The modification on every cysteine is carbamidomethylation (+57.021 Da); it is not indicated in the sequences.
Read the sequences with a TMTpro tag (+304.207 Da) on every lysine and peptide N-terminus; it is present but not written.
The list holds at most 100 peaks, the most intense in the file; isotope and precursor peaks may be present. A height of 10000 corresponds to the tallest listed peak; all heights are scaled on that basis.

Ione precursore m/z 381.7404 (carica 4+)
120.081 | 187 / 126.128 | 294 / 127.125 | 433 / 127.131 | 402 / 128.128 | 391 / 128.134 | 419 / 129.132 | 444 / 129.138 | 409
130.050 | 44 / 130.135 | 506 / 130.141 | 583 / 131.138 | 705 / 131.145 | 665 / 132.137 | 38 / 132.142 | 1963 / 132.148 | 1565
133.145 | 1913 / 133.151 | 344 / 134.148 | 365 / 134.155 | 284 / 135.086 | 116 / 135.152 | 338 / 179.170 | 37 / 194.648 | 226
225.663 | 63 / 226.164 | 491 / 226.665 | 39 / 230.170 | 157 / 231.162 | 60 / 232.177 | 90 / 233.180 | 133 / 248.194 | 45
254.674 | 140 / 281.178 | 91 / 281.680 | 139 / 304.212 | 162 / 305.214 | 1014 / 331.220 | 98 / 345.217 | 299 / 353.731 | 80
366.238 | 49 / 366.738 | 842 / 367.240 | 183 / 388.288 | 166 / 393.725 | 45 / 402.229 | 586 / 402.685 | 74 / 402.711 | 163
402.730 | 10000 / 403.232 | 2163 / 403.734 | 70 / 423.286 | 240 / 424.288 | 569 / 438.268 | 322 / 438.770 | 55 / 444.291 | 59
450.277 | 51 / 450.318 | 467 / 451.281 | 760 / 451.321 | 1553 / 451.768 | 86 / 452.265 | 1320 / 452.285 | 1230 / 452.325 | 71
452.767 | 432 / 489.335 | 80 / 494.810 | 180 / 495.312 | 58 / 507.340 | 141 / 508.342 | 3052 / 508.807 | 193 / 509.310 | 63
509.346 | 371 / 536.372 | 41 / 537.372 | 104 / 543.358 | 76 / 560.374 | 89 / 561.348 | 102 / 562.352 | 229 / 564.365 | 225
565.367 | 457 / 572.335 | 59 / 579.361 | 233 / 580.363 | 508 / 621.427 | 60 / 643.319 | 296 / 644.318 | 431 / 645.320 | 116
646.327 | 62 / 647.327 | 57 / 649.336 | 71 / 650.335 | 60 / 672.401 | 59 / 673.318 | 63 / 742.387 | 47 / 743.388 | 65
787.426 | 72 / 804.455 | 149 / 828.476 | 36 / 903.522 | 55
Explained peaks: 126.13 is tag reporter | 127.13 is tag reporter | 127.13 is tag reporter | 128.13 is tag reporter | 128.13 is tag reporter | 129.13 is tag reporter | 129.14 is tag reporter | 130.14 is tag reporter | 130.14 is tag reporter | 131.14 is tag reporter | 131.15 is tag reporter | 132.14 is tag reporter | 132.14 is tag reporter | 132.15 is tag reporter | 133.15 is tag reporter | 133.15 is tag reporter | 134.15 is tag reporter | 134.16 is tag reporter | 135.15 is tag reporter | 226.16 is y(1)++ | 226.67 is y(1)++ isotope | 231.16 is b(1)++ | 254.67 is y(2)++ | 305.21 is tag ion | 345.22 is b(3)++ | 393.73 is b(4)-H2O++ | 402.73 is b(4)++ | 403.23 is b(4)++ isotope | 403.73 is b(4)++ 2nd isotope | 451.32 is y(1)+ | 452.27 is b(5)++ | 452.77 is b(5)++ isotope | 508.34 is y(2)+ | 508.81 is b(6)++ | 509.31 is b(6)++ isotope | 509.35 is y(2)+ isotope | 543.36 is b(2)-NH3+ | 621.43 is y(3)+ | 672.40 is b(3)-NH3+ | 787.43 is b(4)-NH3+ | 804.46 is b(4)+ | 903.52 is b(5)+
Peptide call: RVEDVLGK
How sure: near certain, 99%
Modifications: only the fixed ones
Formula: C55[13C]14H120N14[15N]4O19
Precursor mass error: -0.2 ppm
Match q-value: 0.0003
Observed mass: 1522.932 Da

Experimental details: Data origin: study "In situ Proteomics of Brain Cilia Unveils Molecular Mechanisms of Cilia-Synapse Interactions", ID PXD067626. Species: Mus musculus. Sample conditions: extract: streptavidin-enriched biotinylated proteins; fraction: fraction 7. Protease for the digest: trypsin. Frag. method: HCD.